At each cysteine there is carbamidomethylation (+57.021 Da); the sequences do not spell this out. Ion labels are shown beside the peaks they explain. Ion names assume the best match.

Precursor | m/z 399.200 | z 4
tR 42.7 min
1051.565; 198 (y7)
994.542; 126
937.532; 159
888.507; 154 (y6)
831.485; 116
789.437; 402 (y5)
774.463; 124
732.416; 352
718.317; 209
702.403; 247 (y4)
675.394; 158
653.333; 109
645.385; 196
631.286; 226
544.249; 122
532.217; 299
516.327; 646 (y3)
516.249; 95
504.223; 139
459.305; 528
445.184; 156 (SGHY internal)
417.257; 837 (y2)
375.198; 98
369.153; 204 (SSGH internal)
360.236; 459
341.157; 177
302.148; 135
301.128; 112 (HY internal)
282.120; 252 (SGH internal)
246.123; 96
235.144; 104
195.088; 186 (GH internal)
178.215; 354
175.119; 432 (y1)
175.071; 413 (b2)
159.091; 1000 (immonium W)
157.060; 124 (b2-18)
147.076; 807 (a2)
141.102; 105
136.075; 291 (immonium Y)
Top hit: SSSSGHYVSWVK(+114.04)R
ID confidence: almost certain
Alternative assignments: nothing close
Modified residues: a diglycine remnant of ubiquitin on K12
Theoretical neutral mass: 1592.7696 Da
Share of listed intensity explained: 59%
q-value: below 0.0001
Organism: Homo sapiens

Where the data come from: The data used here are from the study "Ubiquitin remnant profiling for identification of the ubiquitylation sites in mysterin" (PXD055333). Taxon: Homo sapiens. The sample: strain: HEK293T; material: cells; genotype: mysterin RING finger mutant (H4014N) overexpression; extract: K-ε-GG ubiquitin remnant peptide enrichment. The digest was prepared with trypsin. Instrument = Orbitrap Fusion Lumos; fragmentation = HCD.